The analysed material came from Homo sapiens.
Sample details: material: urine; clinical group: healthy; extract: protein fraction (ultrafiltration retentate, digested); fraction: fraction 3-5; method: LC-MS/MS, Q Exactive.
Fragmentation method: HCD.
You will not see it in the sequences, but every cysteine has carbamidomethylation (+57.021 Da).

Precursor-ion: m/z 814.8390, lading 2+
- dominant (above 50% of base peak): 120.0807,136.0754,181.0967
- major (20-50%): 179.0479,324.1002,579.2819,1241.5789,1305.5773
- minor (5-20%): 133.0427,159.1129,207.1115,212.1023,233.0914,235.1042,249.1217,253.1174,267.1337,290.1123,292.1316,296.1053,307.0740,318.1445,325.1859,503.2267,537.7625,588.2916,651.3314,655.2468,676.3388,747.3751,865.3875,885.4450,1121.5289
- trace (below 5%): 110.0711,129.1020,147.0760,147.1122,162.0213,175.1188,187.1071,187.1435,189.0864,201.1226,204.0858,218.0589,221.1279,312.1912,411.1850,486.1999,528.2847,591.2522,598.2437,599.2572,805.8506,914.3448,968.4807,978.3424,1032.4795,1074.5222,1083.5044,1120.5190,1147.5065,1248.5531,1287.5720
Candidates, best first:
1) YCGTDM[+15.9949]PHPITSFS	secure
Mass error: -0.8 ppm
Bond coverage: 7 of 13
Protein match: Cubilin (CUBN, O60494)
Location: 1696-1709
Order taken from the database: Y1-C2, P7-H8, P9-S12, F13-S14
Annotation:
253.1174  y2
651.3314  y6
885.4450  y8
1032.4795  y9
1147.5065  y10
1248.5531  y11
1305.5773  y12
324.1002  b2
978.3424  b8
235.1042  y2-18
968.4807  y9-64
1083.5044  y10-64
1241.5789  y12-64
1287.5720  y12-18
914.3448  b8-64
296.1053  a2
189.0864  int TS
218.0589  int CG
312.1912  int PIT
110.0711  imm. H
120.0807  imm. F
133.0427  imm. C(cam)
136.0754  imm. Y